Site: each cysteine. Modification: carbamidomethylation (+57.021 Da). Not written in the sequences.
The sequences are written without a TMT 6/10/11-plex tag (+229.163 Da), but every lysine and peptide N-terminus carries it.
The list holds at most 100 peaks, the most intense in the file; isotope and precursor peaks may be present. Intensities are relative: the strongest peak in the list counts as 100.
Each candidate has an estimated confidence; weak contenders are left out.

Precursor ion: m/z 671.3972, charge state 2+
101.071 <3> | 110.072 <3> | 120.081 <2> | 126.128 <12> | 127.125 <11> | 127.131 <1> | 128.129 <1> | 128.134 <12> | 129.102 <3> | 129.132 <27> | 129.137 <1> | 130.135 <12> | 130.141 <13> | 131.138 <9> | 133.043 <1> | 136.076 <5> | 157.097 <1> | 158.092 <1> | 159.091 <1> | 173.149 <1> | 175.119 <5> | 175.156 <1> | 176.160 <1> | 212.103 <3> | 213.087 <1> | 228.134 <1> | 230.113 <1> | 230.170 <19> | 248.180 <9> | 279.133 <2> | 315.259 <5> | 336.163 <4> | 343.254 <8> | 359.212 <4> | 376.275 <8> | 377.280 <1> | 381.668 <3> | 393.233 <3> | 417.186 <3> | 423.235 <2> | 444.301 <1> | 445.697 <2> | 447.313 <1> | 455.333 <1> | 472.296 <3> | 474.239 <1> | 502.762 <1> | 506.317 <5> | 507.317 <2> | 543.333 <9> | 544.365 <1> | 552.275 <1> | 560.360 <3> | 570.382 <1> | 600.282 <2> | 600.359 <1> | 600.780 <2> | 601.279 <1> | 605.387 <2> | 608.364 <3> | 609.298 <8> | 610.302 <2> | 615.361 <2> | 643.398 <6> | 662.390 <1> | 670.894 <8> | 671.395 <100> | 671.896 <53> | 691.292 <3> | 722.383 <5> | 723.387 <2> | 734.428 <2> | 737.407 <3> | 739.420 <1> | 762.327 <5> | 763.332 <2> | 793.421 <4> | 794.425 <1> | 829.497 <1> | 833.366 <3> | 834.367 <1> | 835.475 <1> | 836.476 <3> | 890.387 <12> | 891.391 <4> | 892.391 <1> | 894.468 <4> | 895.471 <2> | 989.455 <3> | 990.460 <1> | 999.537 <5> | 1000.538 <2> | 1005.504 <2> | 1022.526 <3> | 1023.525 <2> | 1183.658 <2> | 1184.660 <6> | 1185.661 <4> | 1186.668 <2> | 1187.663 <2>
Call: IYVETMK
Assignment confidence: 99%
Not ruled out: n/a
Calculated monoisotopic mass: 1340.7780 Da; Precursor error: +1.4 ppm; Matched intensity: 62%; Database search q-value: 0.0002; Observed mass: 1340.780 Da; Residues whose order the peaks leave open: none
Assigned peaks:
tag reporter	126.128
tag reporter	127.125
tag reporter	127.131
tag reporter	128.129
tag reporter	128.134
tag reporter	129.132
tag reporter	129.137
tag reporter	130.135
tag reporter	130.141
tag reporter	131.138
imm(Y)	136.076
whole tag	230.170
a1	315.259
b1	343.254
y1	376.275
y1 isotope	377.280
b2	506.317
b2 isotope	507.317
b3	605.387
y3	608.364
prec-H2O++	662.390
prec++	671.395
prec++ isotope	671.896
b4	734.428
y4	737.407
b5	835.475
y5	836.476
y6	999.537
y6 isotope	1000.538

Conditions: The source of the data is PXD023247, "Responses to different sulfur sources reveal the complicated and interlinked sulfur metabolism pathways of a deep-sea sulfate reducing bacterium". The sample was taken from Oceanidesulfovibrio marinus. Sample details: run type: fraction series; strain: CS1; material: cells. Proteolytic enzyme: trypsin. Measured on Q Exactive Plus (HCD).